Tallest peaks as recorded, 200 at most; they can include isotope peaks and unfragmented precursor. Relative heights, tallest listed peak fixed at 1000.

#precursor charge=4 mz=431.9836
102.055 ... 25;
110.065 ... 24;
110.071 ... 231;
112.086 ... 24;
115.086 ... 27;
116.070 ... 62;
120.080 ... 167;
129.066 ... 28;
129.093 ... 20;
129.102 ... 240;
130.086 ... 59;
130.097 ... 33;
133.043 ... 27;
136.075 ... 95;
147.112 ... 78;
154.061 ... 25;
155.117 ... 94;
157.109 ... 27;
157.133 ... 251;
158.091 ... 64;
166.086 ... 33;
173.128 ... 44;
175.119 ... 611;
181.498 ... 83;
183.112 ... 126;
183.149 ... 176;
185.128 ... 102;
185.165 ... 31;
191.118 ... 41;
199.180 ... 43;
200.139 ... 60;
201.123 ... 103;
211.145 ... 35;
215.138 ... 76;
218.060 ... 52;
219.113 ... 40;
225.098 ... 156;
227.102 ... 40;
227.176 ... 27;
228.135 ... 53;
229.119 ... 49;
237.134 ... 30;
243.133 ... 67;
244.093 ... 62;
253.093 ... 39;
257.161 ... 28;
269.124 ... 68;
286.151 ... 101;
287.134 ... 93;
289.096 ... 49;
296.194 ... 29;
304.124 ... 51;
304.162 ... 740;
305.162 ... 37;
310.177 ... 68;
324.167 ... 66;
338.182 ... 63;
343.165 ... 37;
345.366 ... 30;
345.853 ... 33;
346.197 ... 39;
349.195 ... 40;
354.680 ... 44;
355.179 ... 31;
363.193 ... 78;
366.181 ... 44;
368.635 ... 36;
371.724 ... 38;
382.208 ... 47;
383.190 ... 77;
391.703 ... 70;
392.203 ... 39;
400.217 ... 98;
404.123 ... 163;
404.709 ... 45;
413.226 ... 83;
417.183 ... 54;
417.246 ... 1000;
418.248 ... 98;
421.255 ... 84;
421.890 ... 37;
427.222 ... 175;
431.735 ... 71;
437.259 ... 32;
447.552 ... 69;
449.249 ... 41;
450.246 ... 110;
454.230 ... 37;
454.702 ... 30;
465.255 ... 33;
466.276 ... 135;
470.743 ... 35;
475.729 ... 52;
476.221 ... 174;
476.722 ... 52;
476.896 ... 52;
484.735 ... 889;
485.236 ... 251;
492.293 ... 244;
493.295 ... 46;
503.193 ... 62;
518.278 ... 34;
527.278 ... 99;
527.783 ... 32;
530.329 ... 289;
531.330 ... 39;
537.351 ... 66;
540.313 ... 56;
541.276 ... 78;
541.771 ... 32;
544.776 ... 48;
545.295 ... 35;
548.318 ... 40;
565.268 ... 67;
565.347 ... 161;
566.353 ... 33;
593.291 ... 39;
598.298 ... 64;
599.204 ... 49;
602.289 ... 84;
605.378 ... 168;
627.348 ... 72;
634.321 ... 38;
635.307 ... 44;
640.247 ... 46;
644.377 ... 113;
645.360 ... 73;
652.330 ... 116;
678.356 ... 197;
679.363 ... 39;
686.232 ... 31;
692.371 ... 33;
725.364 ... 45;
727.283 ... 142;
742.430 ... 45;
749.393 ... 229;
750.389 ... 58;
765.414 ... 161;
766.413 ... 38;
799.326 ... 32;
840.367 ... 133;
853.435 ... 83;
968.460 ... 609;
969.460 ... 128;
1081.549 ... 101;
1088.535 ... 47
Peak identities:
| m/z | ion |
|---|---|
| 175.12 | y1 +R |
| 304.16 | y2 +E |
| 417.25 | y3 +L |
| 530.33 | y4 +I |
| 644.38 | y5 +N |
| 466.28 | b4 |
| 565.35 | b5 +V |
| 363.19 | b6 2+ +C[+57.0215] |
| 391.70 | b7 2+ +G |
| 853.44 | b8 +A |
| 427.22 | b8 2+ |
| 968.46 | b9 +D |
| 484.74 | b9 2+ |
| 1081.55 | b10 +L |
| 541.28 | b10 2+ |
| 598.30 | b11 2+ +N |
| 157.11 | y1-H2O |
| 158.09 | y1-NH3 |
| 286.15 | y2-H2O |
| 287.13 | y2-NH3 |
| 400.22 | y3-NH3 |
| 627.35 | y5-NH3 |
| 449.25 | b4-NH3 |
| 548.32 | b5-NH3 |
| 354.68 | b6-NH3 2+ |
| 383.19 | b7-NH3 2+ |
| 475.73 | b9-H2O 2+ |
| 476.22 | b9-NH3 2+ |
| 537.35 | a5 |
| 129.07 | internal GA |
| 173.13 | internal LS-CO |
| 183.11 | internal LS-H2O |
| 199.18 | internal IL-CO |
| 200.14 | internal LN-CO |
| 201.12 | internal LS |
| 215.14 | internal LE-CO |
| 218.06 | internal C[+57.0215]G |
| 225.10 | internal SH |
| 227.18 | internal IL |
| 228.14 | internal LN |
| 229.12 | internal DL |
| 237.13 | internal HV |
| 243.13 | internal LE |
| 244.09 | internal GAD |
| 289.10 | internal C[+57.0215]GA |
| 324.17 | internal SHV |
| 338.18 | internal LSH |
| 404.12 | internal C[+57.0215]GAD |
| 102.06 | imm. E |
| 110.07 | imm. H |
| 112.09 | imm. R-NH3 |
| 133.04 | imm. C(cam) |
| 305.16 | y2 13C |
| 355.18 | b6-NH3 2+ 13C |
| 392.20 | b7 2+ 13C |
| 418.25 | y3 13C |
| 476.72 | b9-NH3 2+ 13C |
| 485.24 | b9 2+ 13C |
| 531.33 | y4 13C |
| 566.35 | b5 13C |
| 969.46 | b9 13C |
Top candidate: KLSHVC[+57.0215]GADLNILER 99%
PTMs: carbamidomethylation on C6 | Molecular formula: C73H125N23O23S | Explained intensity: 59% | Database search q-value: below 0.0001 | Residues whose order the peaks leave open: K1-H4

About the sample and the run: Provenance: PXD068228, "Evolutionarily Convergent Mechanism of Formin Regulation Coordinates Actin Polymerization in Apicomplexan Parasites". In terms of species, the sample is from Toxoplasma gondii ME49. Conditions of this sample: strain: ME49; extract: in-gel tryptic digest. The digest was prepared with trypsin. Note that the instrument was Orbitrap Eclipse.